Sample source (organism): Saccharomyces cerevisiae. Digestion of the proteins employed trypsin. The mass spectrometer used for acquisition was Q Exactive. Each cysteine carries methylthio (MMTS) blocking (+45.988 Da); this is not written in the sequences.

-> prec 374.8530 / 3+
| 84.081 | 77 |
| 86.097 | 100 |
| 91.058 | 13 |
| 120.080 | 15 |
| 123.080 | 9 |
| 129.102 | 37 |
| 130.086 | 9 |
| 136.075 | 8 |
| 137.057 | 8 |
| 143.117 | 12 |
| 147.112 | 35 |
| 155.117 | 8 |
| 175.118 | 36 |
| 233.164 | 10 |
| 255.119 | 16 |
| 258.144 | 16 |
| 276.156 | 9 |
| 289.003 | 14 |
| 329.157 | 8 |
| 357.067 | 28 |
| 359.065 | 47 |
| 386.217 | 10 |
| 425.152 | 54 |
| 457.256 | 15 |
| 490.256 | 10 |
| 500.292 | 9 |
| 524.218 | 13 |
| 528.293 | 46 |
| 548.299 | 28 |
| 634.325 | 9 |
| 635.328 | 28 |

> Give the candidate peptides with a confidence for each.
KWAAAAVCEK
P(correct): 0.99
Competing matches: none close

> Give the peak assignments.
147.112 [y1], 276.156 [y2], 425.152 [y3], 524.218 [y4], 386.217 [b3], 457.256 [b4], 528.293 [b5], 129.102 [y1-H2O], 130.086 [y1-NH3], 258.144 [y2-H2O], 84.081 [immonium K-NH3]